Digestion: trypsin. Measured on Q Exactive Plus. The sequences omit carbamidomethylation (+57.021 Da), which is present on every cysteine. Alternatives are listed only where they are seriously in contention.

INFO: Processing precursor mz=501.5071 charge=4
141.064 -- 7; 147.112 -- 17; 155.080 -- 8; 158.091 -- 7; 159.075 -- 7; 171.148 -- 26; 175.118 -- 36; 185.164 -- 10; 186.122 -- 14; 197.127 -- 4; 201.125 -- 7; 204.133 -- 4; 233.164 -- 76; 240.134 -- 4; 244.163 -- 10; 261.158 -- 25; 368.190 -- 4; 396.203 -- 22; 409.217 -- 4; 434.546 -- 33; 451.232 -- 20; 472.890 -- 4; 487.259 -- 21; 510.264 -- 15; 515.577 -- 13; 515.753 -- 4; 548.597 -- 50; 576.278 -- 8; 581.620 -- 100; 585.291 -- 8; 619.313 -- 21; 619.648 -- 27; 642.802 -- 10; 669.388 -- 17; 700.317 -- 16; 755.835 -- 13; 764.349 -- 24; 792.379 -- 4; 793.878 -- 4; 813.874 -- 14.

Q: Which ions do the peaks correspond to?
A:
m/z 175.118: y(1)
m/z 487.259: y(4)
m/z 451.232: y(8)^2
m/z 515.753: y(9)^2
m/z 396.203: y(10)^3
m/z 434.546: y(11)^3
m/z 472.890: y(12)^3
m/z 515.577: y(13)^3
m/z 548.597: y(14)^3
m/z 581.620: y(15)^3
m/z 619.313: y(16)^3
m/z 261.158: b(2)
m/z 158.091: y(1)-NH3
m/z 585.291: y(10)-NH3^2
m/z 642.802: y(11)-NH3^2
m/z 700.317: y(12)-NH3^2
m/z 764.349: y(13)-NH3^2
m/z 813.874: y(14)-NH3^2
m/z 233.164: a(2)
m/z 619.648: y(16)^3 isotope

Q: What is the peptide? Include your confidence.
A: FLVVQDDREGSNRPSQR (99%)

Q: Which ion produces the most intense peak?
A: The identity of the m/z 581.620 peak is y(15)^3: the last 15 residues (VVQDDREGSNRPSQR), charge 3+.

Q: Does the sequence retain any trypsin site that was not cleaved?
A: Yes; the enzyme missed 1, after R8.

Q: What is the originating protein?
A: CSD domain-containing protein (PHATRDRAFT_46078, B7FZZ4), residues 407 to 423.